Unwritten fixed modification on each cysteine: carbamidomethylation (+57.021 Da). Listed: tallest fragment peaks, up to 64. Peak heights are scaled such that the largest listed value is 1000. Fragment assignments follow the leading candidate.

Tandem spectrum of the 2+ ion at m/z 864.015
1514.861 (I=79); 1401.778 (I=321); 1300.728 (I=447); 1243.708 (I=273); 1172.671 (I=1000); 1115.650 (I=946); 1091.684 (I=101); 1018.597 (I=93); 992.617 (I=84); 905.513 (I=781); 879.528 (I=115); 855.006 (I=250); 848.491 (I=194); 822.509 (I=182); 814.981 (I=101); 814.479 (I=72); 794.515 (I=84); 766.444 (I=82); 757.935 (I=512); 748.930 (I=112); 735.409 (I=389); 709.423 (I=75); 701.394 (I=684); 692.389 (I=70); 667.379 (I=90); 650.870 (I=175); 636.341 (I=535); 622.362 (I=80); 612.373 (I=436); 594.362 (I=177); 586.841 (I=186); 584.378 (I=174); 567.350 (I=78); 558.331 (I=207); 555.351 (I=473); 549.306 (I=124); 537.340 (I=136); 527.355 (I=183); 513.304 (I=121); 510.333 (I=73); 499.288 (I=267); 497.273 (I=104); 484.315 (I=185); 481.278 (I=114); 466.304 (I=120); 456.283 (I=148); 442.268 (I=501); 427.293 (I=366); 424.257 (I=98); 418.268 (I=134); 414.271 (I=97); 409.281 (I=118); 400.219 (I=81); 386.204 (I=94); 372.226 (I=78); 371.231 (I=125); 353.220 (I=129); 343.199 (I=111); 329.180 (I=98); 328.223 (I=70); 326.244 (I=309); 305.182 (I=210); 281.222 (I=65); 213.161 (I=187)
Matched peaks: 213.161 [b_2]; 326.244 [b_3]; 328.223 [internal-LIT]; 343.199 [internal-ITGA]; 409.281 [b_4-18]; 427.293 [b_4]; 466.304 [b_5-18]; 484.315 [b_5]; 527.355 [a_6]; 537.340 [b_6-18]; 549.306 [y_5]; 555.351 [b_6]; 558.331 [y_11(2+)]; 567.350 [internal-PIGLVS]; 584.378 [a_7]; 586.841 [y_12(2+)]; 594.362 [b_7-18]; 612.373 [b_7]; 622.362 [y_13(2+)]; 636.341 [y_6]; 650.870 [y_14(2+)]; 692.389 [y_15-18(2+)]; 701.394 [y_15(2+)]; 709.423 [b_8]; 735.409 [y_7]; 748.930 [y_16-18(2+)]; 757.935 [y_16(2+)]; 794.515 [a_9]; 814.479 [y_17(2+)]; 814.981 [y_17(2+) 13C]; 822.509 [b_9]; 848.491 [y_8]; 855.006 [prec-18(2+)]; 879.528 [b_10]; 905.513 [y_9]; 992.617 [b_11]; 1018.597 [y_10]; 1091.684 [b_12]; 1115.650 [y_11]; 1172.671 [y_12]; 1243.708 [y_13]; 1300.728 [y_14]; 1401.778 [y_15]; 1514.861 [y_16]
Plausible peptides:
1. VLITGAGPIGLVSM[Oxidation]LAAK (confident)
Mods: oxidation on M14
Formula: C78H139N19O22S
Monoisotopic mass: 1726.0063 Da
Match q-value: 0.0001
Precursor neutral mass: 1726.015 Da
Residues whose order the peaks leave open: M14-K18

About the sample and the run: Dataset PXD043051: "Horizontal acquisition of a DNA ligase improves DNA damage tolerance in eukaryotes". The material is from Adineta vaga. The sample: material: whole animal soluble protein extract. Enzyme used for proteolysis: trypsin. Instrument used: timsTOF Pro.